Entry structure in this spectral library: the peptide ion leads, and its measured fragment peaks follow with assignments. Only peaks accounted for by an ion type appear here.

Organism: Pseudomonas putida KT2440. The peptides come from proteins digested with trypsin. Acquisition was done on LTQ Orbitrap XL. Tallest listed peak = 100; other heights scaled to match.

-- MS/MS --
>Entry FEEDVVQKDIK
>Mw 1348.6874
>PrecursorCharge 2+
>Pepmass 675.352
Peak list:
120.081,94 Imm-F
129.102,71 y1-H2O
130.086,9 y1-NH3
147.112,45 y1
249.123,100 a2
260.196,83 y2
277.119,86 b2
666.343,22 parent-H2O++
730.443,23 y6
944.557,9 y8
1073.596,39 y9
1090.496,30 b9
Probability: 99%

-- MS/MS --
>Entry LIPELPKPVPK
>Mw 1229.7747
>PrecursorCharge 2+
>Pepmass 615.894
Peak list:
86.097,33 Imm-L/I
129.102,17 y1-H2O
147.113,4 y1
199.108,2 internal-PE-CO
199.180,38 a2
226.154,6 y2-H2O
227.102,28 internal-PE
227.175,9 b2
244.165,19 y2
340.186,11 internal-IPE
502.811,100 y9++
665.437,21 y6
778.518,5 y7
1004.615,27 y9
Probability: 99%